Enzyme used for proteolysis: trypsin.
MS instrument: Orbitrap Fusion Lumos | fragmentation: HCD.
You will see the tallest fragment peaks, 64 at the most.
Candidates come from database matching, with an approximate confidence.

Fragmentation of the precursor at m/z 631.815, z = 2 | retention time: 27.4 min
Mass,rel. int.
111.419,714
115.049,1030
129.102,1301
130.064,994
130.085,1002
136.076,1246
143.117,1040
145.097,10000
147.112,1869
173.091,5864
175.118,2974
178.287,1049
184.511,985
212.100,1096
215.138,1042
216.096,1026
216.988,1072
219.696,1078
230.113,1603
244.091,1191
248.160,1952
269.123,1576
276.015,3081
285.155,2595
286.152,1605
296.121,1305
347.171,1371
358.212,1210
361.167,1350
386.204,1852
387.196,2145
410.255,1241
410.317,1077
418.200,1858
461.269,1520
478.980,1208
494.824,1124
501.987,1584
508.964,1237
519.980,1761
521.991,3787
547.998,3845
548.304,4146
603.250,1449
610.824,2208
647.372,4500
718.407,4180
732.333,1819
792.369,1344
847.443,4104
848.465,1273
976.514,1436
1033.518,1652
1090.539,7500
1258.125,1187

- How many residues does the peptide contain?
  Residues: 13.

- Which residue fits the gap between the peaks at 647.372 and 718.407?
  The interval measures 71.035 and matches alanine (A), residue mass 71.037.

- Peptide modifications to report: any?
  The answer is no.

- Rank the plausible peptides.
  TAGGEEAVSNVTK
How sure: near certain, 99%
Next best: none

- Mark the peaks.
  145.097 [a2] | 1090.539 [y11] | 173.091 [b2] | 647.372 [y6] | 718.407 [y7] | 548.304 [y5] | 847.443 [y8] | 248.160 [y2] | 147.112 [y1] | 1033.518 [y10] | 230.113 [b3] | 269.123 [b4-H2O] | 461.269 [y4] | 129.102 [y1-H2O] | 244.091 [internal GGE] | 212.100 [b3-H2O] | 115.049 [internal GG] | 130.085 [y1-NH3]

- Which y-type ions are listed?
  y1, y2, y4, y5, y6, y7, y8, y10 and y11.

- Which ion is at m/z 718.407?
  mz=718.407; ion=y7; description=the last 7 residues (AVSNVTK), charge 1+

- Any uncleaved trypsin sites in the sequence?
  It has none.